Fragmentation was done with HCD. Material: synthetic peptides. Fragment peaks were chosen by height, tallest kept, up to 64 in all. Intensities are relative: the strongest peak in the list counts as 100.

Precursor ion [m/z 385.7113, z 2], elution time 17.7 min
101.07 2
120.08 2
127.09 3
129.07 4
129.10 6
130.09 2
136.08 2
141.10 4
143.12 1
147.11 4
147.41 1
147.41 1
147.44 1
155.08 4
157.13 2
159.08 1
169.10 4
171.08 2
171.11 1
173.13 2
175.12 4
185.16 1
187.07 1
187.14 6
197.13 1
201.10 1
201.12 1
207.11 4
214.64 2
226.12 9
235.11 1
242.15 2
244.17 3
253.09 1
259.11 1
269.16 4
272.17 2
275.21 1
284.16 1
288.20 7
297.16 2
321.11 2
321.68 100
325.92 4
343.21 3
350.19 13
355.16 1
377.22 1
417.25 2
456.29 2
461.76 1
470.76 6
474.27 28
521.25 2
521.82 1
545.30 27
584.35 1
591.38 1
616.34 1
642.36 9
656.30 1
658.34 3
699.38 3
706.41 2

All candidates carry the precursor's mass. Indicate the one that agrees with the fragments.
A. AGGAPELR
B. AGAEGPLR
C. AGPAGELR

Candidate C.

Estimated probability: 99%
Assignments: 175.12 y1 +R; 288.20 y2 +L; 417.25 y3 +E; 474.27 y4 +G; 545.30 y5 +A; 642.36 y6 +P; 321.68 y6 2+; 699.38 y7 +G; 350.19 y7 2+; 129.07 b2 +AG; 226.12 b3 +P; 297.16 b4 +A; 101.07 a2; 269.16 a4; 127.09 int GP-CO; 141.10 int PA-CO; 155.08 int GP; 159.08 int GE-CO; 169.10 int PA; 187.07 int GE; 355.16 int PAGE